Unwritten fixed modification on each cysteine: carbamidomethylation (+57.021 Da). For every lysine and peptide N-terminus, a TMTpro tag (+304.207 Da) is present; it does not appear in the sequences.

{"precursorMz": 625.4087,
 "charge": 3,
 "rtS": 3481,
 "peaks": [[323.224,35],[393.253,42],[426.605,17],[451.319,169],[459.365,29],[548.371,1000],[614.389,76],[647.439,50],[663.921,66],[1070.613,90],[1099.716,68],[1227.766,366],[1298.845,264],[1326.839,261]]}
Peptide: LRLVEIAQVPK (prob. 90%)
Formula: C74[13C]14H154N18[15N]4O21 | Monoisotopic mass: 1873.2010 Da | Precursor mass error: +1.7 ppm | Matched intensity: 92% | Backbone bonds with an ion: 4 of 10 | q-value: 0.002 | Protein: UTP--glucose-1-phosphate uridylyltransferase (UGP2, Q16851) | Organism: Homo sapiens | Measured neutral mass: 1873.204 Da
Explained peaks: {"451.319": "y(1)", "548.371": "y(2)", "614.389": "b(8)^2+", "647.439": "y(3)", "663.921": "b(9)^2+", "1099.716": "b(7)", "1227.766": "b(8)", "1298.845": "a(9)", "1326.839": "b(9)"}

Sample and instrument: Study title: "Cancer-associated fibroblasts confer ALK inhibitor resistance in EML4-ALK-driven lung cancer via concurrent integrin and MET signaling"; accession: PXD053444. Taxon: Homo sapiens. The sample: run type: fraction series; extract: whole proteome (no phospho-enrichment); tmt channels: vehicle (DMSO) or ALK inhibitor (AL1), monoculture or coculture with fibroblasts, 4 replicates each; fraction: 04. Digestion was done with trypsin. Instrument for these spectra: Q Exactive.